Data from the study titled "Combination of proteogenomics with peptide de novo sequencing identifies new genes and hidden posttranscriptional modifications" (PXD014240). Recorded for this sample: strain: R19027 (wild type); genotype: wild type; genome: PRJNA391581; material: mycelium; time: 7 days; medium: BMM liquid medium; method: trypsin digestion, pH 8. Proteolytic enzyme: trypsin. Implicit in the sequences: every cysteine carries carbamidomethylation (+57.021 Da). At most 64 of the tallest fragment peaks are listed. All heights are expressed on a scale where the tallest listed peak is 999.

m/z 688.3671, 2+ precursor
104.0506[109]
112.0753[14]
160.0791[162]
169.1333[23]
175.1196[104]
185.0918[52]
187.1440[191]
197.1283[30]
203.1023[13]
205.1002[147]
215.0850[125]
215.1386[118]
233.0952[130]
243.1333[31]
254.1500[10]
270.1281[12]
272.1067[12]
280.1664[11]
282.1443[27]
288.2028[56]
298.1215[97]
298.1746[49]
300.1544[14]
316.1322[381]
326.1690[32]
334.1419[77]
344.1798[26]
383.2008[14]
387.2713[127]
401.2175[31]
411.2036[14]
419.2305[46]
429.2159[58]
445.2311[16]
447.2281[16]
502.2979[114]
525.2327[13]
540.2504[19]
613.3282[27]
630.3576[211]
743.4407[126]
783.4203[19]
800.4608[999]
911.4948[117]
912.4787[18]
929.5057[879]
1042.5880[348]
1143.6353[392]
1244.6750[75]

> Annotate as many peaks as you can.
175.1196 [y1 +R] | 288.2028 [y2 +L] | 387.2713 [y3 +V] | 502.2979 [y4 +D] | 630.3576 [y5 +Q] | 743.4407 [y6 +L] | 800.4608 [y7 +G] | 929.5057 [y8 +E] | 1042.5880 [y9 +L] | 1143.6353 [y10 +T] | 1244.6750 [y11 +T] | 233.0952 [b2 +MT] | 334.1419 [b3 +T] | 447.2281 [b4 +L] | 613.3282 [y5-NH3] | 911.4948 [y8-H2O] | 912.4787 [y8-NH3] | 215.0850 [b2-H2O] | 316.1322 [b3-H2O] | 429.2159 [b4-H2O] | 205.1002 [a2] | 419.2305 [a4] | 185.0918 [int(TT-H2O)] | 187.1440 [int(TL-CO)] | 197.1283 [int(TL-H2O)] | 203.1023 [int(TT)] | 215.1386 [int(TL)] | 243.1333 [int(LE)] | 282.1443 [int(LEG-H2O)] | 300.1544 [int(LEG)] | 326.1690 [int(TLE-H2O)] | 344.1798 [int(TLE)] | 445.2311 [int(TTLE)] | 104.0506 [immonium M]

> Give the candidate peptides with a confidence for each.
MTTLEGLQDVLR, high

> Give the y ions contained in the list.
y1, y2, y3, y4, y5, y6, y7, y8, y9, y10 and y11.

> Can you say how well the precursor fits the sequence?
Calc. m/z 688.3661, error +1.4 ppm.

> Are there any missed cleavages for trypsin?
None were missed.

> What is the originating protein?
S-adenosylmethionine-dependent methyltransferase-like protein (SMACR_01917, A0A8S8ZDW9), residues 255 to 266.